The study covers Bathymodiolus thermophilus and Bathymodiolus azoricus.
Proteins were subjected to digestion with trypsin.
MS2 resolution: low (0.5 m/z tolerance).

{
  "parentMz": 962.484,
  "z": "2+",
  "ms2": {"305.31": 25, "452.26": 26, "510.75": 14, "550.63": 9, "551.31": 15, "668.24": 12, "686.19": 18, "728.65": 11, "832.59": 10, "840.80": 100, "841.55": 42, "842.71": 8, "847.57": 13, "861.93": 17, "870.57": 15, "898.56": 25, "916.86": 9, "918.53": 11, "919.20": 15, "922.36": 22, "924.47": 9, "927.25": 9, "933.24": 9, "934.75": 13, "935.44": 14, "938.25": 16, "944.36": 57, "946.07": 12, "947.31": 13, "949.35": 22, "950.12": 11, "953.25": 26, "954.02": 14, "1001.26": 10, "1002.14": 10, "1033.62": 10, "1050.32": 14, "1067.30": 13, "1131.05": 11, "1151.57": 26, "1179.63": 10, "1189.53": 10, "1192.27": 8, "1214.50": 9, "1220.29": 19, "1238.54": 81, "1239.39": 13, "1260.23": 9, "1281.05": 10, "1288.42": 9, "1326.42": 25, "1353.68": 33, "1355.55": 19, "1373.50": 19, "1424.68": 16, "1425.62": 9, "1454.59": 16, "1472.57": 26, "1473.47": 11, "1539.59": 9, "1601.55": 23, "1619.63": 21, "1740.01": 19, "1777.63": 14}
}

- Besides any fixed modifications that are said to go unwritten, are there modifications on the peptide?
  No, there is none to report.

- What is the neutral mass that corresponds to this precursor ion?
  Mass (neutral) 1922.953 Da, computed as (m/z − 1.00728) × 2.

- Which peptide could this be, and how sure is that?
  - IASLDADSTQEELVFSAK, near certain, 99%

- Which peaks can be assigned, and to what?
  y11 1238.54; y12 1353.68; b14 1472.57; y4 452.26; y10 1151.57; precursor-H2O++ 953.25; y3 305.31; y8 922.36; b15 1619.63; y16 1740.01; b13-H2O 1355.55; b13 1373.50; b7 686.19; b14-H2O 1454.59; y13 1424.68; y16++ 870.57; y5 551.31; b17 1777.63; y9 1050.32; y11 isotope 1239.39; b7-H2O 668.24; b14 isotope 1473.47; y13 isotope 1425.62; y14 1539.59

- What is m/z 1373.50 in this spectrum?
  m/z 1373.50 is due to b13, that is, the first 13 residues (IASLDADSTQEEL), charge 1+.

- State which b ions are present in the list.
  b7, b13, b14, b15 and b17.

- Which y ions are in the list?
  y3, y4, y5, y8, y9, y10, y11, y12, y13, y14 and y16.

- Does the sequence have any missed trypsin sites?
  No, none.